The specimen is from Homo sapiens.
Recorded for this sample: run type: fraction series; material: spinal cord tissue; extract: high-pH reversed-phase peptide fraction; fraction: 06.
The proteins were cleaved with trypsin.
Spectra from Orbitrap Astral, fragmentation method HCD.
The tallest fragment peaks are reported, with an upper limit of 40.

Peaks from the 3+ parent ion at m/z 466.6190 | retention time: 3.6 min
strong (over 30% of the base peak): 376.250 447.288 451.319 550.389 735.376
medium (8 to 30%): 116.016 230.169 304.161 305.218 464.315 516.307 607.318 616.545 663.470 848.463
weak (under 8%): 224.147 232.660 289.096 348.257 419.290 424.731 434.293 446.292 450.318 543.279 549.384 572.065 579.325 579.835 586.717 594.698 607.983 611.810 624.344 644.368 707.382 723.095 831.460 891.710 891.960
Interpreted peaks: internal C[Carbamidomethyl]Q 289.096, a1 348.257, b1 376.250, a2 419.290, y1-NH3 434.293, b2 447.288, y1 451.319, y2 550.389, a3 579.325, b3 607.318, y3 663.470, a4 707.382, b4 735.376, b5 848.463
Peptide call: [TMTpro]-AAC[Carbamidomethyl]QLVK[TMTpro]
Posterior probability: 0.99
Mass error: -0.4 ppm | Bonds covered: 6 of 6 | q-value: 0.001 | From protein: WD repeat-containing protein 37 (WDR37, Q9Y2I8) | Location: 144-150 | Organism: Homo sapiens